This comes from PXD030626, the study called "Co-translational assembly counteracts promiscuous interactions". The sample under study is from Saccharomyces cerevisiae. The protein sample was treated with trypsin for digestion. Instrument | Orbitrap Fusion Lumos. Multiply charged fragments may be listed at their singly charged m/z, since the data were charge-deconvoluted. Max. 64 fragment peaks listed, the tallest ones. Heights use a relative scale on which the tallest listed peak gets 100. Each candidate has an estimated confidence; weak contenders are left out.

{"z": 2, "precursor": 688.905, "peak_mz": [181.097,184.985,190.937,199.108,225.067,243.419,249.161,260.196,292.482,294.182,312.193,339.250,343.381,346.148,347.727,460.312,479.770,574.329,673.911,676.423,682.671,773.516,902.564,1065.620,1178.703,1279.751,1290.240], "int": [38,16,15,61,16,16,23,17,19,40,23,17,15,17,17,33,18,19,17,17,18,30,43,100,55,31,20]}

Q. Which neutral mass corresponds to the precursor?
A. A neutral mass of 1375.795 Da follows from (m/z − 1.00728) × 2.

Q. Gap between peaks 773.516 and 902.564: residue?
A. A difference of 129.048 is observed; it matches glutamate (E), residue mass 129.043.

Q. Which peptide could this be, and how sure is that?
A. PTLYESIISLLK
Reliability: 0.99

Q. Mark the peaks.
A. 181.097 (b2-H2O); 199.108 (b2); 260.196 (y2); 294.182 (b3-H2O); 312.193 (b3); 460.312 (y4); 773.516 (y7); 902.564 (y8); 1065.620 (y9); 1178.703 (y10); 1279.751 (y11)

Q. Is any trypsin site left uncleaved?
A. No, none.